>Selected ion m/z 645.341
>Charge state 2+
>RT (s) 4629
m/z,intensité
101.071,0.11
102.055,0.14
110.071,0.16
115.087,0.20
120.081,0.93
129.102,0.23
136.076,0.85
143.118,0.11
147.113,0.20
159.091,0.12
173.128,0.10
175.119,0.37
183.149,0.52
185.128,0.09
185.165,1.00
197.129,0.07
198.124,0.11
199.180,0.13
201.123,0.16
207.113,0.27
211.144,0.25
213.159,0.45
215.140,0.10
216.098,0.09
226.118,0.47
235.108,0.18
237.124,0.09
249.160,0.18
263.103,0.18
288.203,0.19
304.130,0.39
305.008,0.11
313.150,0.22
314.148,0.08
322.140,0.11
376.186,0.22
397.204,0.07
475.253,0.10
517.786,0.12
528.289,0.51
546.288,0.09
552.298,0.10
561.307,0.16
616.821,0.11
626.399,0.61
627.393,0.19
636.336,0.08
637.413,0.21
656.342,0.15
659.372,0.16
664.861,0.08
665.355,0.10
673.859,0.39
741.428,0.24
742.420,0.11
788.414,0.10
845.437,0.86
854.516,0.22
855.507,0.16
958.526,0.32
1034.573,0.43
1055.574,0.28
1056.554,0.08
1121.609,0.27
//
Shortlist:
* FSPLGEIEEIR	high
Chemical formula: C58H92N14O19; Matched intensity: 29%; Cleavages seen: 8 of 10; Order taken from the database: F1-S2
Fragment annotation: y1 175.119 | y2 288.203 | y4 546.288 | y5 659.372 | y6 788.414 | y7 845.437 | y8 958.526 | y9 1055.574 | y9 2+ 528.289 | b2 235.108 | b3-H2O 314.148 | a2 207.113 | prec-H2O 2+ 636.336 | imm. E 102.055 | imm. F 120.081

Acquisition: Digestion protease: trypsin. Spectra were recorded on Q Exactive HF-X using HCD fragmentation.